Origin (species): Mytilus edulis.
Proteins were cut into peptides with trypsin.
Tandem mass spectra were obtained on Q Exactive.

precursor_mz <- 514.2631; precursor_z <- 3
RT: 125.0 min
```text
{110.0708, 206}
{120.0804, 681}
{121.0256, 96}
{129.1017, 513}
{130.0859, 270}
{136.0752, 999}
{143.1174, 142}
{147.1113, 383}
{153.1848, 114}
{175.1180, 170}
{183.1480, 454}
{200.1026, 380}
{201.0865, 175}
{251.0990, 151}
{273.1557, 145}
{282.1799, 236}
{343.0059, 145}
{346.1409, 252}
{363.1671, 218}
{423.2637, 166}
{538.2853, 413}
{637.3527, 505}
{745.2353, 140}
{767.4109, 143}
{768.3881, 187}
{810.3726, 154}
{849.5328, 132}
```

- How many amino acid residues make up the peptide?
  A total of 13 residues.

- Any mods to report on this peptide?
  No.

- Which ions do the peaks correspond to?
  y1-18 at 129.1017; y1-17 at 130.0859; immonium Y at 136.0752; y1 at 147.1113; b2 at 200.1026; int AE at 201.0865; int PIA at 282.1799; b3-17 at 346.1409; b3 at 363.1671; y3 at 423.2637; y4 at 538.2853; y5 at 637.3527; y6 at 768.3881

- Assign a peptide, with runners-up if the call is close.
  {"AQYPIAEMVDYLK": "99%"}